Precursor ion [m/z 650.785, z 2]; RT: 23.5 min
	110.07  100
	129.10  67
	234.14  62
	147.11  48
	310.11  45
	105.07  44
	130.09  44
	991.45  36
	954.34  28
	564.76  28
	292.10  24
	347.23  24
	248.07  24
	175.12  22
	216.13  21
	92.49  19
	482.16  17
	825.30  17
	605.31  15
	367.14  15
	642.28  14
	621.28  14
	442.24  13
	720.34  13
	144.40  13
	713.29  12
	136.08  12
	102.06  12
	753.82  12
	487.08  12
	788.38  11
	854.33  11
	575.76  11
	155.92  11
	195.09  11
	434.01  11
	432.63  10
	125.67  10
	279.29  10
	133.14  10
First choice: DGHGDVDEELSK, 0.99
Chemical formula: C52H81N15O24; Theoretical neutral mass: 1299.5579 Da; Backbone bonds with an ion: 10 of 11; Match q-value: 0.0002; From protein: Adducin 3 (gamma) a (ADD3, A0A671W632); Protein positions: 620-631; Precursor neutral mass: 1299.555 Da
Fragment assignments:
y1	147.11
y2	234.14
y3	347.23
y5	605.31
y6	720.34
y9	991.45
y10(2+)	564.76
b3	310.11
b4	367.14
b5	482.16
b8	825.30
b9	954.34
y1-H2O	129.10
y1-NH3	130.09
y2-H2O	216.13
b3-H2O	292.10
prec-NH3(2+)	642.28
internal GH	195.09
immonium E	102.06
immonium H	110.07

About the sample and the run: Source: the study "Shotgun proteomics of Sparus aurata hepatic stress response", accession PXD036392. Species: Sparus aurata. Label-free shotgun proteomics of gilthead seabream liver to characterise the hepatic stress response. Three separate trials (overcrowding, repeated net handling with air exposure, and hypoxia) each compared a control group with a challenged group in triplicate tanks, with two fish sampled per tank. For digestion, trypsin was used. Spectrometer: Q Exactive.